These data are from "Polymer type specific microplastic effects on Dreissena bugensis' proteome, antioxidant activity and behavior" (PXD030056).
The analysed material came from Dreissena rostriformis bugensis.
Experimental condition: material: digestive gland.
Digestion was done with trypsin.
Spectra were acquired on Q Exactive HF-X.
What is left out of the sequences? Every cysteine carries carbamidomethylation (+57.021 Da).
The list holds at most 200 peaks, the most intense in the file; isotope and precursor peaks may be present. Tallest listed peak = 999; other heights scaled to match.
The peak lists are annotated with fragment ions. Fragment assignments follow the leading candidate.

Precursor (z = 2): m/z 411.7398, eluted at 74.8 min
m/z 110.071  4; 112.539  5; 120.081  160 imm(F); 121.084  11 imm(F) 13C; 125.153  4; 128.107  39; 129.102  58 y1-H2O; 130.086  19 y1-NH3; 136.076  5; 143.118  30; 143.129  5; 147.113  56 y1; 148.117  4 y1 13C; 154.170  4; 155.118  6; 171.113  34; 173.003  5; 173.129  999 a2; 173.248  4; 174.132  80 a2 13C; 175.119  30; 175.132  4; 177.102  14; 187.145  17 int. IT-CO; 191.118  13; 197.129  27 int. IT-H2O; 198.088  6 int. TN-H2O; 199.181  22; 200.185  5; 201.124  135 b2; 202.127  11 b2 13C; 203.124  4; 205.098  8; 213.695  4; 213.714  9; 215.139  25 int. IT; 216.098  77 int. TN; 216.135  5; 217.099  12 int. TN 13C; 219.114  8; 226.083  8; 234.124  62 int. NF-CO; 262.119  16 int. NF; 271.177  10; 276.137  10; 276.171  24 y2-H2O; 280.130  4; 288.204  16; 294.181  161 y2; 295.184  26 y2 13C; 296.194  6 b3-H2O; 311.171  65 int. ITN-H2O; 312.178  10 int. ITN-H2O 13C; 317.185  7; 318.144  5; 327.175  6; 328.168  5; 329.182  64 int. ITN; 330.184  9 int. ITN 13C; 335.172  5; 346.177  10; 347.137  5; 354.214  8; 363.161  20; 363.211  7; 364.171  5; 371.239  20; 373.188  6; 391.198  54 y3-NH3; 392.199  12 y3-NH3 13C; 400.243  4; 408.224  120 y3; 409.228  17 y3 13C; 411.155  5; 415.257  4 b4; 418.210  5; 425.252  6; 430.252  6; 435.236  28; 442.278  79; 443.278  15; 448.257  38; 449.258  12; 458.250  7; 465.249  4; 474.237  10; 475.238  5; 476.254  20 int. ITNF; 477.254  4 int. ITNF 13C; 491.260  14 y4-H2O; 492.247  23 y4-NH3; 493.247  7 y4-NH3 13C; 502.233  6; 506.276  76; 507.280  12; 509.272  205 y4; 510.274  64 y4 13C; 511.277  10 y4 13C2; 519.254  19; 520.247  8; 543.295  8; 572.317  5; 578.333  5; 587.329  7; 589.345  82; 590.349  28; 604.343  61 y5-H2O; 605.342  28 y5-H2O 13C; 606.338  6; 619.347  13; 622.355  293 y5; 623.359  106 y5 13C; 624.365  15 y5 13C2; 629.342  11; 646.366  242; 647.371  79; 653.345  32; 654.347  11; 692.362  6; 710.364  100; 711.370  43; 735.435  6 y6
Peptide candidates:
  SIITNFK, 0.99
Chemical formula: C38H63N9O11
Precursor mass error: +0.4 ppm
Bond coverage: 6 of 6
Measured neutral mass: 821.465 Da
Residues the ladder does not order: none